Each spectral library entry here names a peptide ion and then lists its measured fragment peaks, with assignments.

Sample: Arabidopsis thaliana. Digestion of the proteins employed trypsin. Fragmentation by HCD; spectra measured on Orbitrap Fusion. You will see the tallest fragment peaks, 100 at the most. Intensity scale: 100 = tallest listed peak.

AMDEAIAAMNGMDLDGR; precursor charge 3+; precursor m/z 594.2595
• 104.053 : 39 [M immonium]
• 127.086 : 68
• 127.601 : 20
• 175.090 : 54 [a2]
• 181.633 : 98
• 209.564 : 25
• 232.141 : 92 [y2]
• 245.074 : 32
• 316.113 : 55 [int DEA]
• 347.168 : 46 [y3]
• 460.251 : 55 [y4]
• 465.150 : 30
• 515.982 : 27
• 518.187 : 28 [b5]
• 575.279 : 100 [y5]
• 676.893 : 35
• 688.218 : 28
• 763.339 : 50 [y7]
• 860.355 : 45 [y8-NH3]
• 877.386 : 76 [y8]
• 1007.348 : 32
• 1008.429 : 37 [y9]
• 1079.463 : 39 [y10]
Confidence: 99%

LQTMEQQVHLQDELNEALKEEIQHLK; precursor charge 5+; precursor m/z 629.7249
• 110.071 : 41 [H immonium]
• 129.065 : 11
• 129.102 : 45 [y1-H2O]
• 131.118 : 64
• 147.112 : 15 [y1]
• 157.097 : 61
• 181.618 : 8
• 181.637 : 13
• 197.128 : 11
• 205.101 : 68
• 208.097 : 19
• 225.123 : 36 [b2-NH3]
• 233.095 : 38
• 240.098 : 19
• 242.150 : 100 [b2]
• 242.179 : 9
• 244.093 : 28
• 245.075 : 9
• 251.150 : 26
• 260.198 : 19 [y2]
• 261.090 : 11
• 315.131 : 18 [int NEA]
• 325.189 : 14 [b3-H2O]
• 343.199 : 19 [b3]
• 368.158 : 9 [int EQQ-H2O]
• 386.164 : 8 [int EQQ]
• 397.256 : 29 [y3]
• 494.237 : 14 [int HLQD]
• 508.295 : 9 [y4-NH3]
• 512.795 : 22 [y8++]
• 513.297 : 24 [y8++ 13C]
• 525.316 : 16 [y4]
• 569.338 : 20 [y9++]
• 593.303 : 9
• 597.301 : 9
• 604.292 : 11
• 604.854 : 24 [y10++]
• 605.356 : 33 [y10++ 13C]
• 623.283 : 12
• 638.398 : 18 [y5]
• 660.359 : 18
• 669.366 : 20 [y11++]
• 669.877 : 34
• 700.329 : 8
• 717.374 : 8
• 717.864 : 22
• 718.375 : 27
• 723.361 : 9
• 726.395 : 52 [y12++]
• 726.895 : 75 [y12++ 13C]
• 730.056 : 15
• 750.373 : 11 [b19+++]
• 757.396 : 9
• 767.442 : 11 [y6]
• 781.867 : 10 [b13-H2O++]
• 782.366 : 13 [b13-NH3++]
• 783.435 : 18
• 783.947 : 12
• 791.372 : 13
• 794.732 : 8
• 799.748 : 16
• 800.095 : 14
• 805.761 : 8
• 806.096 : 14
• 836.763 : 12
• 839.949 : 9
• 842.445 : 14
• 842.779 : 26
• 848.453 : 11
• 848.775 : 11
• 874.112 : 9 [b22+++]
• 874.435 : 11
• 874.782 : 13
• 878.468 : 11 [y7-H2O]
• 879.459 : 16 [y7-NH3]
• 885.464 : 19
• 885.793 : 62
• 891.132 : 12 [y22+++]
• 891.464 : 37
• 891.799 : 85
• 896.483 : 57 [y7]
• 905.472 : 11
• 929.805 : 11
• 935.487 : 13
• 935.806 : 16
• 960.007 : 9 [y16-H2O++]
• 960.476 : 11
• 960.998 : 11
• 969.497 : 19
• 978.473 : 12
• 979.462 : 11
• 1024.580 : 30 [y8]
• 1026.047 : 22
• 1026.565 : 20
• 1094.071 : 9 [y18++]
• 1094.583 : 13
• 1095.081 : 21
• 1137.657 : 12 [y9]
• 1144.107 : 8
• 1340.610 : 14
Confidence: 99%